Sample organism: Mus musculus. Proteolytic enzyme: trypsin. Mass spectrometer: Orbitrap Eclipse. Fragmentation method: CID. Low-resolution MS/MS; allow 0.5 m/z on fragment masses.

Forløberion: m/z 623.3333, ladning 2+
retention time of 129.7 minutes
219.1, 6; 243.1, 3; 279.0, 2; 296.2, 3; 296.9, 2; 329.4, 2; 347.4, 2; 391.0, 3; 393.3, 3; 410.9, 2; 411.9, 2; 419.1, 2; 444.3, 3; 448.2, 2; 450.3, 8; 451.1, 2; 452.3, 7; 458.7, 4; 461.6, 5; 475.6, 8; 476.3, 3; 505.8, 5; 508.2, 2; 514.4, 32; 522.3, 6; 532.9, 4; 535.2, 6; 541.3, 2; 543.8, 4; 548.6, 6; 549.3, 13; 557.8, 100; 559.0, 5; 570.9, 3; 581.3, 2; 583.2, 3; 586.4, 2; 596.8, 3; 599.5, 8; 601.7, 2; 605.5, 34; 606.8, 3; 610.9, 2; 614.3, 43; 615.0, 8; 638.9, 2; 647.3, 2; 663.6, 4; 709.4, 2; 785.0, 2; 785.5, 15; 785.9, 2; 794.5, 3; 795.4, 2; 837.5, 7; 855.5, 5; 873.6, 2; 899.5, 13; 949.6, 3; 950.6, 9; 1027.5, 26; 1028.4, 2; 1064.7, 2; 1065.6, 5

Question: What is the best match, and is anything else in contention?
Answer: {"[+304.2071]-FFWNQSL": "98%"}

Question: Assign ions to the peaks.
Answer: 219.1 = y2+; 647.3 = y5+; 794.5 = y6+; 452.3 = b1+; 599.5 = b2+; 785.5 = b3+; 899.5 = b4+; 1027.5 = b5+; 614.3 = p-H2O++; 1028.4 = b5+ isotope

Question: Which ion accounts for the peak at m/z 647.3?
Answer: The ion y5+ accounts for m/z 647.3: the last 5 residues (WNQSL), charge 1+.

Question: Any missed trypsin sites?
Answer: It has none.

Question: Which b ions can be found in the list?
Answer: b1, b2, b3, b4 and b5.